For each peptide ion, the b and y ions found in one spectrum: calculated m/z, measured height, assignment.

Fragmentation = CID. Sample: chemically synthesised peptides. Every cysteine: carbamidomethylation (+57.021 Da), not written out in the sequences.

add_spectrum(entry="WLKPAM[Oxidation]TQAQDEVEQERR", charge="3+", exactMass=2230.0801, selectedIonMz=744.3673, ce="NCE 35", Mz=[214.6364, 263.1628, 294.6642, 300.1707, 331.2201, 359.1855, 372.1991, 408.7198, 428.2656, 460.2627, 473.2411, 522.2708, 525.3184, 586.3000, 588.3212, 596.3555, 630.3024, 694.3317, 708.3348, 717.3638, 816.4323, 818.3732, 822.3903, 844.4386, 853.8918, 886.4196, 902.4182, 945.4749, 950.9409, 966.4656, 972.4971, 1023.0076, 1028.9915, 1043.5343, 1060.5018, 1171.5929, 1188.5603, 1259.5974, 1286.6198, 1415.6624, 1488.7037, 1514.7308, 1643.7734, 1900.8745], ab=[1, 1, 1, 3, 2, 1, 1, 1, 1, 1, 3, 1, 1, 1, 1, 1, 2, 1, 2, 3, 1, 2, 1, 1, 2, 1, 100, 2, 1, 17, 1, 2, 1, 1, 1, 1, 1, 1, 1, 1, 1, 1, 1, 1], ann=["b3++", "b4++", "y4++", "b2", "y2", "y5++", "b6++", "y6++", "b3", "y3", "y7++", "b9++", "b4", "b10++", "y4", "b5", "y10++", "y11++", "b12++", "y5", "y6", "y13++", "b14++", "b7", "y14++", "b15++", "y15++", "y7", "b16++", "y16++", "b8", "y17++", "b17++", "b9", "y8", "b10", "y9", "y10", "b11", "b12", "y12", "b13", "b14", "b16"])

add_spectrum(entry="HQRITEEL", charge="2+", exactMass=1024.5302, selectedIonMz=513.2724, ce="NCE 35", Mz=[261.1445, 266.1248, 268.1586, 318.6824, 383.2037, 390.1871, 422.2259, 444.7429, 447.7250, 491.2348, 535.3099, 604.3188, 636.3576, 760.4199, 765.4002, 888.4785, 894.4428], ab=[2, 6, 1, 3, 21, 2, 5, 1, 100, 5, 7, 1, 4, 16, 11, 25, 5], ann=["y2", "b2", "b4++", "b5++", "b6++", "y3", "b3", "y7++", "b7++", "y4", "b4", "y5", "b5", "y6", "b6", "y7", "b7"])

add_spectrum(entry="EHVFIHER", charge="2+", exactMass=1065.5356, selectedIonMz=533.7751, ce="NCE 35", Mz=[175.1190, 257.1264, 267.1088, 304.1616, 351.1901, 366.1772, 382.1979, 400.7243, 441.2205, 446.7192, 469.2538, 513.2456, 554.3045, 626.3297, 701.3729, 763.3886, 800.4413, 892.4312, 937.5002], ab=[33, 3, 28, 11, 2, 51, 5, 8, 52, 15, 88, 23, 31, 23, 100, 11, 80, 27, 6], ann=["y1", "b4++", "b2", "y2", "y5++", "b3", "b6++", "y6++", "y3", "b7++", "y7++", "b4", "y4", "b5", "y5", "b6", "y6", "b7", "y7"])